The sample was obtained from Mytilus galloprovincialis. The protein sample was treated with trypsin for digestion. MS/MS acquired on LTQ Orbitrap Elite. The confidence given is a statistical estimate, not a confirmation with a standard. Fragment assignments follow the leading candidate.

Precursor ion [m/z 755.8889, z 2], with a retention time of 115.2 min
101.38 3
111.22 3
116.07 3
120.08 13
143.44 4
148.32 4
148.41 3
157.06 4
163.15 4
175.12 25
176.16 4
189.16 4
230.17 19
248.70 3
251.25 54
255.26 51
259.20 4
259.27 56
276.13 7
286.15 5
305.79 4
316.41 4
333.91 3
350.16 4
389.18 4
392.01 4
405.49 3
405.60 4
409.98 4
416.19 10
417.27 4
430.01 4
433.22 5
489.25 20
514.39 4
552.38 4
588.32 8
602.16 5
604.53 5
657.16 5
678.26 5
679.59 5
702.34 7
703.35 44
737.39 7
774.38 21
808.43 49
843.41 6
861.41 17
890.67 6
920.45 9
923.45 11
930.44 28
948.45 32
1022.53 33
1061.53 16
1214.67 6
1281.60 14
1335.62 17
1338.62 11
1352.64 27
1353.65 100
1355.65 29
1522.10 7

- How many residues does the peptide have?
  Its length is 12 residues.

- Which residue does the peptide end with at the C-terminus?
  It is arginine (R).

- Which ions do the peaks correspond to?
  y1 +R 175.12, y6 737.39, y7 +A 808.43, y8 +D 923.45, y9 +V 1022.53, b3 +[+229.1629]-GSD 489.25, b4 +V 588.32, b5 +D 703.35, b6 +A 774.38, b7 +S 861.41, b8 +S 948.45, b9 +L 1061.53, y2-17 286.15, y3-17 433.22, b7-18 843.41, b8-18 930.44, a1 259.20, a8 920.45, immonium F 120.08, intact tag 230.17

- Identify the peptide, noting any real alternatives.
  [+229.1629]-GSDVDASSLFQR
How sure: firm, 99%

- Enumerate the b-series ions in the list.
  b3, b4, b5, b6, b7, b8 and b9.

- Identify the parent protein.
  Uncharacterized protein (AM593_03819, A0A3L5TWE8), residues 366 to 377 (not unique: other genes encoding it, 4).

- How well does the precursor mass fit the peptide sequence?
  The error is +0.4 ppm relative to the theoretical m/z of 755.8886.